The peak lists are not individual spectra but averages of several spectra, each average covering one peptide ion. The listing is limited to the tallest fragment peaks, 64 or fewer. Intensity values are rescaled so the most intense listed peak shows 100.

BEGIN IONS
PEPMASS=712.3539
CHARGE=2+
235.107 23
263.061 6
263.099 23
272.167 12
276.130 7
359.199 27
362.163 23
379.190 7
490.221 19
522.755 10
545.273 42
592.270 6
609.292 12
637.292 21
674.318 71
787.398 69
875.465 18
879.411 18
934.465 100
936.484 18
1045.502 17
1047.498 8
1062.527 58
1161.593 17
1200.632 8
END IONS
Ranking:
#1 DFVQFIEWSPR	confident, 99%
PTMs: none | Chemical formula: C68H94N16O18 | Bonds covered: 8 of 10 | Order not shown by the fragments: D1-F2, P10-R11
Fragment matches:
| m/z | ion |
|---|---|
| 235.107 | a2 |
| 263.099 | b2 |
| 272.167 | y2 |
| 276.130 | int(QF) |
| 359.199 | y3 |
| 362.163 | b3 |
| 490.221 | b4 |
| 522.755 | y8-H2O^2 |
| 545.273 | y4 |
| 609.292 | a5 |
| 637.292 | b5 |
| 674.318 | y5 |
| 787.398 | y6 |
| 879.411 | b7 |
| 934.465 | y7 |
| 1045.502 | y8-NH3 |
| 1062.527 | y8 |
| 1161.593 | y9 |

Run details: The sample is from Zea mays. Method used for fragmentation: CID.